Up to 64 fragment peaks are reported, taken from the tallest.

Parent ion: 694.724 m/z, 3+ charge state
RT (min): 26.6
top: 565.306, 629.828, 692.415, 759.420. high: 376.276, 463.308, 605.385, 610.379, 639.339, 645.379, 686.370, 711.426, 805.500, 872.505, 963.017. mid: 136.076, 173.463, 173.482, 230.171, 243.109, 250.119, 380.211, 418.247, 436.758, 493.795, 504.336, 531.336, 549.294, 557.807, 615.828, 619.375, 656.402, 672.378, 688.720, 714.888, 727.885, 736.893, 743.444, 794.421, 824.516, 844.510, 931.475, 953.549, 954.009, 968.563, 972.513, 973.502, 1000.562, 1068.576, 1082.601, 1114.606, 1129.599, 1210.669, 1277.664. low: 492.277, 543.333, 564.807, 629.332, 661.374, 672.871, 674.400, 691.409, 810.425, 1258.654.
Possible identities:
  (tmt)-TSINNLQNYISTQK(tmt) (0.99)
Modified residues: a TMT 6/10/11-plex tag on the N-terminus and a TMT 6/10/11-plex tag on K14 | Matched intensity: 48% | Bonds covered: 12 of 13
Peak identities: 136.076 immonium Y, 230.171 tag ion, 243.109 internal QN, 376.276 y1+, 418.247 b2+, 504.336 y2+, 531.336 b3+, 605.385 y3+, 645.379 b4+, 674.400 y4-H2O+, 688.720 parent-H2O+++, 692.415 y4+, 759.420 b5+, 805.500 y5+, 844.510 a6+, 872.505 b6+, 968.563 y6+, 1000.562 b7+, 1082.601 y7+, 1114.606 b8+, 1210.669 y8+, 1277.664 b9+

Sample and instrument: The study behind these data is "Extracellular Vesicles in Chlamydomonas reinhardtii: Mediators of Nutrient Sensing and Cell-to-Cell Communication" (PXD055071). The sample is from Chlamydomonas reinhardtii. Proteolysis: trypsin. Run on Orbitrap Fusion, fragmented with HCD.